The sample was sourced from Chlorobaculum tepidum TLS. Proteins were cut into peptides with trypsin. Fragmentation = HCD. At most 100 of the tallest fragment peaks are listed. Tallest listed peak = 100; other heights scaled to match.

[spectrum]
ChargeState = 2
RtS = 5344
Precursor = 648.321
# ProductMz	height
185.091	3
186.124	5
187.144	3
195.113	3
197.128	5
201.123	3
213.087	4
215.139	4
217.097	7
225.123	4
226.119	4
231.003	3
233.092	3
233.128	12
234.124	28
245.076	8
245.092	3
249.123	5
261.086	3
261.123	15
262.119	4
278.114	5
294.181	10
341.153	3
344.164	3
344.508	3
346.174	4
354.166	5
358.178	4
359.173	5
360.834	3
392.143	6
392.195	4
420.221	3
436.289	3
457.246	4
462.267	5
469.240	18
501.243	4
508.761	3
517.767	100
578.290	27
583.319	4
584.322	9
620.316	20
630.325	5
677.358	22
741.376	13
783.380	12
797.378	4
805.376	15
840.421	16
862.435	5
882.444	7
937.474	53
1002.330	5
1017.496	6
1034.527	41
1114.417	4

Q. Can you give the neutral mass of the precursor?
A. 1294.627 Da [(m/z − 1.00728) × 2].

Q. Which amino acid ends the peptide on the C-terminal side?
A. That is arginine (R).

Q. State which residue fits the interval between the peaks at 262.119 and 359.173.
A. The distance between the peaks is 97.054, which fits the residue mass of proline (P), 97.053.

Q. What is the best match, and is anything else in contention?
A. {"NFPPYVTGSASR": "99%"}

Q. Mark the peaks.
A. 420.22 = y4, 578.29 = y6, 677.36 = y7, 840.42 = y8, 937.47 = y9, 469.24 = y9++, 1034.53 = y10, 517.77 = y10++, 262.12 = b2, 359.17 = b3, 1017.50 = y10-NH3, 508.76 = y10-H2O++, 245.09 = b2-NH3, 234.12 = a2, 195.11 = internal-PP, 201.12 = internal-VT, 233.13 = internal-PY-CO, 261.12 = internal-PY, 358.18 = internal-PPY, 457.25 = internal-PPYV

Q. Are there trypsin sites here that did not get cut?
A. No site was missed.

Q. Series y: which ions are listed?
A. y4, y6, y7, y8, y9 and y10.

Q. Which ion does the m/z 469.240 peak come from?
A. It is y9++ at m/z 469.240: the last 9 residues (PYVTGSASR), charge 2+.

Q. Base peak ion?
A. m/z 517.767 is labelled y10++, which refers to the last 10 residues (PPYVTGSASR), charge 2+.